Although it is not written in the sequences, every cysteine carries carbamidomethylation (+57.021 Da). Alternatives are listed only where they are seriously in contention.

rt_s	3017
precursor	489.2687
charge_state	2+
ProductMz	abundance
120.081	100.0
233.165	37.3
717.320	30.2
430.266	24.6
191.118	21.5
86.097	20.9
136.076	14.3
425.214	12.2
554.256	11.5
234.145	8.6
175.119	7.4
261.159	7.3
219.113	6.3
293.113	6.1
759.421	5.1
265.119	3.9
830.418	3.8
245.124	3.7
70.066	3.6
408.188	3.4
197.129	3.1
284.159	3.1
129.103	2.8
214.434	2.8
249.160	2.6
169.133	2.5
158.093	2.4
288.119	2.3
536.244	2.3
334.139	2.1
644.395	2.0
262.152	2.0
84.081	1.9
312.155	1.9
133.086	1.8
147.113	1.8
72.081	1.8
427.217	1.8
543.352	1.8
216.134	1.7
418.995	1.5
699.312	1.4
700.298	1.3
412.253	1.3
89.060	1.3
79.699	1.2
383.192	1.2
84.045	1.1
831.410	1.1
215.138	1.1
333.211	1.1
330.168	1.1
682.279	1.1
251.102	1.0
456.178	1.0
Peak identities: 147.113 y1 +K, 234.145 y2 +S, 333.211 y3 +V, 430.266 y4 +P, 543.352 y5 +L, 644.395 y6 +T, 759.421 y7 +D, 219.113 b2 +FA, 334.139 b3 +D, 831.410 b8, 129.103 y1-H2O, 216.134 y2-H2O, 412.253 y4-H2O, 191.118 a2, 169.133 internal PV-CO, 197.129 internal PV, 215.138 internal TL, 284.159 internal PVS, 288.119 internal ADT, 312.155 internal DTL-H2O, 330.168 internal DTL, 427.217 internal DTLP, 70.066 imm. P, 72.081 imm. V, 84.081 imm. K-NH3, 86.097 imm. L/I, 120.081 imm. F
Rank 1: FADTLPVSK
Certainty: confident
Modifications: none; Calculated monoisotopic mass: 976.5229 Da; Precursor mass error: -0.1 ppm; Backbone bonds with an ion: 7 of 8; Source protein: Nuclear protein MDM1 (Mdm1, Q9D067); Position in protein: 605-613; Protein's organism: Mus musculus; Measured neutral mass: 976.523 Da; Order not fixed by the main ion series: F1-A2

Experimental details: Species in the dataset: Bos taurus and Mus musculus. Conditions of this sample: material: retina serial section; section number: 1. Protease: trypsin. Data were collected with HCD fragmentation on Q Exactive HF.